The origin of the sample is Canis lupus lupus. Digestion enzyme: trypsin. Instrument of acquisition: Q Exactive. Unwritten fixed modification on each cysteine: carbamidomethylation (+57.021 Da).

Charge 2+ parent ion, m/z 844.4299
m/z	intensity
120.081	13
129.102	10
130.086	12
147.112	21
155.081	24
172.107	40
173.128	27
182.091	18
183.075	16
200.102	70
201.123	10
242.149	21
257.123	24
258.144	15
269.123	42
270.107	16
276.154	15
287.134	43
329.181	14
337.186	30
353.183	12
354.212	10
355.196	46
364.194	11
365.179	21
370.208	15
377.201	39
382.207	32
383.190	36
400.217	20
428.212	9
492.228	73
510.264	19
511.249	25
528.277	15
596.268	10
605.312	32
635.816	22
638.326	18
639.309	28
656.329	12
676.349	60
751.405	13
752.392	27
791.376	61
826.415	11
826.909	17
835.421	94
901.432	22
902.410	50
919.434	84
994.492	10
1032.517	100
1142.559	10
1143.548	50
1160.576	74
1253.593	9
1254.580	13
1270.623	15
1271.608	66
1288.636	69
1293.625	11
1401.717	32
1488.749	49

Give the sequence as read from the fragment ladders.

The precursor's neutral mass is 1686.845 Da, given m/z 844.4299 and charge 2+.

Stepping through the y ions from the C-terminus, beginning from water plus a proton (19.018):
y1 147.112: +128.094 = K
y2 276.154: +129.042 = E
y3 377.201: +101.047 = T
y4 492.228: +115.027 = D
y5 605.312: +113.084 = L/I
y6 676.349: +71.037 = A
y7 791.376: +115.027 = D
y8 919.434: +128.058 = Q
y9 1032.517: +113.083 = L/I
y10 1160.576: +128.059 = Q
y11 1288.636: +128.060 = Q
y12 1401.717: +113.081 = L/I
y13 1488.749: +87.032 = S
From the final y ion to the full peptide (MH+): 199.10 = a gap that could be A + Q

b ladder as read from the N-terminus, with a proton (1.007) as the base:
b2 200.102: +199.095 = a gap that could be A + Q
b3 287.134: +87.032 = S
b4 400.217: +113.083 = L/I
b5 528.277: +128.060 = Q
b6 656.329: +128.052 = Q

Sequence with mass gaps: <gap 199.095>SLQQLQDALDTEK. L is written for L/I.

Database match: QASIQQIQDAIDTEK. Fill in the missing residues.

The gap of 199.095 is QA, calculated 199.096.
The whole peptide comes to 1686.842 Da, against 1686.845 measured.

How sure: almost certain
Peak identities: 129.102 = y1-H2O, 130.086 = y1-NH3, 147.112 = y1, 172.107 = a2, 173.128 = internal-SI-CO, 182.091 = b2-H2O, 183.075 = b2-NH3, 200.102 = b2, 201.123 = internal-SI, 242.149 = internal-IQ, 257.123 = internal-QQ, 258.144 = y2-H2O, 269.123 = b3-H2O, 270.107 = b3-NH3, 276.154 = y2, 287.134 = b3, 329.181 = internal-SIQ, 370.208 = internal-IQQ, 377.201 = y3, 382.207 = b4-H2O, 383.190 = b4-NH3, 400.217 = b4, 428.212 = internal-IQDA, 492.228 = y4, 510.264 = b5-H2O, 511.249 = b5-NH3, 528.277 = b5, 605.312 = y5, 635.816 = y11-H2O^2, 638.326 = b6-H2O, 639.309 = b6-NH3, 656.329 = b6, 676.349 = y6, 751.405 = b7-H2O, 752.392 = b7-NH3, 791.376 = y7, 835.421 = parent-H2O^2, 902.410 = y8-NH3, 919.434 = y8, 994.492 = b9-H2O, 1032.517 = y9, 1142.559 = y10-H2O, 1143.548 = y10-NH3, 1160.576 = y10, 1270.623 = y11-H2O, 1271.608 = y11-NH3, 1288.636 = y11, 1401.717 = y12, 1488.749 = y13